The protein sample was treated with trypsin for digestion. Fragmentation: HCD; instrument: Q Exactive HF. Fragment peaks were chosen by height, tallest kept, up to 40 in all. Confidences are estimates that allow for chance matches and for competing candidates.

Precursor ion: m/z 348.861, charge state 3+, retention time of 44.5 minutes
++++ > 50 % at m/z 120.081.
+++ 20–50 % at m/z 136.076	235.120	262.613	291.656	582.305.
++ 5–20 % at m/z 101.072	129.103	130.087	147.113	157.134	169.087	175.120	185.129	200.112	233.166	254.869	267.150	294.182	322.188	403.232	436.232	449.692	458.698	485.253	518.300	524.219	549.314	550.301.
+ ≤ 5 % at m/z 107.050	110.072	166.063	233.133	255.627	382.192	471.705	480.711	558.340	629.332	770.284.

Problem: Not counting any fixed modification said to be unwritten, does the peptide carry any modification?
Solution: No, nothing to report.

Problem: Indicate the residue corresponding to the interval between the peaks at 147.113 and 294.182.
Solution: With a residue mass of 147.068, phenylalanine (F) matches the gap of 147.069.

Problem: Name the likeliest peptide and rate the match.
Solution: PHFQQLFK
P(correct): 0.99

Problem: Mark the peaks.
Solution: 101.07 imm(Q), 110.07 imm(H), 120.08 imm(F), 129.10 y1-18, 130.09 y1-17, 147.11 y1, 235.12 b2, 255.63 b4^2, 294.18 y2, 382.19 b3, 518.30 y4-17